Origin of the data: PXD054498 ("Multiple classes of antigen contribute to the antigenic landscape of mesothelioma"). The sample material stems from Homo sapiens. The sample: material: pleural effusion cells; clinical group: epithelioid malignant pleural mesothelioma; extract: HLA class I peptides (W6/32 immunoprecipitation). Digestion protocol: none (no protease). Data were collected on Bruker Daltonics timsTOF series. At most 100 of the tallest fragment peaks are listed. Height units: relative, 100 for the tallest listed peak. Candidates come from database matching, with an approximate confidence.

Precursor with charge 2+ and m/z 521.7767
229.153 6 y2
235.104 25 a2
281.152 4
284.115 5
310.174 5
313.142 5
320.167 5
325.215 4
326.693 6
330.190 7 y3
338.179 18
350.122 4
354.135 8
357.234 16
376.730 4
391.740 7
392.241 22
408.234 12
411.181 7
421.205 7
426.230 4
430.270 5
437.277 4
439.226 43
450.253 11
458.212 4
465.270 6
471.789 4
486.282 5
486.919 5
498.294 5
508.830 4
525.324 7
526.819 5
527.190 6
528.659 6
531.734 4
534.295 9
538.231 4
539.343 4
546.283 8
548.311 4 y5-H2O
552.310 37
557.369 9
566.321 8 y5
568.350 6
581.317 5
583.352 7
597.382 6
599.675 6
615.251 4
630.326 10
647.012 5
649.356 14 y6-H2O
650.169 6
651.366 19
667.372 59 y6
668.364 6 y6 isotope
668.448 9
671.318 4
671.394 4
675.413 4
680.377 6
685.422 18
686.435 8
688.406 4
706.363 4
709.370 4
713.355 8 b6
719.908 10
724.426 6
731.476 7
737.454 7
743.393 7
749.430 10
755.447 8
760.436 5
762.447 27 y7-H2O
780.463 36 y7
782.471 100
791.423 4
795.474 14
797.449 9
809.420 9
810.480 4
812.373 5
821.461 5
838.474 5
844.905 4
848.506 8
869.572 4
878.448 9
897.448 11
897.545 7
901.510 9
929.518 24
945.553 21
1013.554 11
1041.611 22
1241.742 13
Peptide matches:
#1 DFITVHTPL: high
Modified residues: none
Molecular formula: C49H75N11O14
Theoretical neutral mass: 1041.5495 Da
Error: -10.2 ppm
Intensity explained: 19%
Backbone bonds with an ion: 5 of 8
Protein: D-3-phosphoglycerate dehydrogenase (PHGDH, O43175)
Location: 201-209
Observed mass: 1041.539 Da
Residues whose order the peaks leave open: D1-F2, V5-H6, P8-L9